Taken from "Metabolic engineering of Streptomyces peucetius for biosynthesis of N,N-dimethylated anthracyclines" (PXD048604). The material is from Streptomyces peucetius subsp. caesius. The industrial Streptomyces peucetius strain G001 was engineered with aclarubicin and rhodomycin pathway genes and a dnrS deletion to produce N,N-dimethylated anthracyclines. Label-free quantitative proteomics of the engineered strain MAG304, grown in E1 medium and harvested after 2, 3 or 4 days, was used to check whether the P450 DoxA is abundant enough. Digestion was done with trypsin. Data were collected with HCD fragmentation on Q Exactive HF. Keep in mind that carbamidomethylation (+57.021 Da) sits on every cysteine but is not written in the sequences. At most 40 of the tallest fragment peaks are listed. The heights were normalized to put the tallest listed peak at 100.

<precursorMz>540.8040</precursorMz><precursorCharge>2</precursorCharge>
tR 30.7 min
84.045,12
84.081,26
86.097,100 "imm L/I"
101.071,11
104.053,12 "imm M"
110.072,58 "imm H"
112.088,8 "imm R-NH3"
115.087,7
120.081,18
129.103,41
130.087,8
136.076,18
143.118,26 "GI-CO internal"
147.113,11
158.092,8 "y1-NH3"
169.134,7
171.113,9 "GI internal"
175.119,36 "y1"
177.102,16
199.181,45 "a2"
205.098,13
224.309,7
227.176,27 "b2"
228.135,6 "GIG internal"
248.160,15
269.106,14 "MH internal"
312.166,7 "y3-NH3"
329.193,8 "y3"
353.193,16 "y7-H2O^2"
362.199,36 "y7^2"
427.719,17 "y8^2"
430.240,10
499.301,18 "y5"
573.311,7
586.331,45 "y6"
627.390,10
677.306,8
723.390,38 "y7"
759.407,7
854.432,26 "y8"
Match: LLMHSGIGPR
Match confidence: 99%
Lower-ranked matches: none in contention
PTMs: none
Theoretical neutral mass: 1079.5910 Da
Precursor error: +2.3 ppm
Intensity explained: 69%
Cleavages seen: 6 of 9
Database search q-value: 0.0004
Source protein: GMC family oxidoreductase N-terminal domain-containing protein (OGH68_22450, A0ABY6IAR3)
Neutral mass: 1079.593 Da
Order taken from the database: G6-I7, G8-P9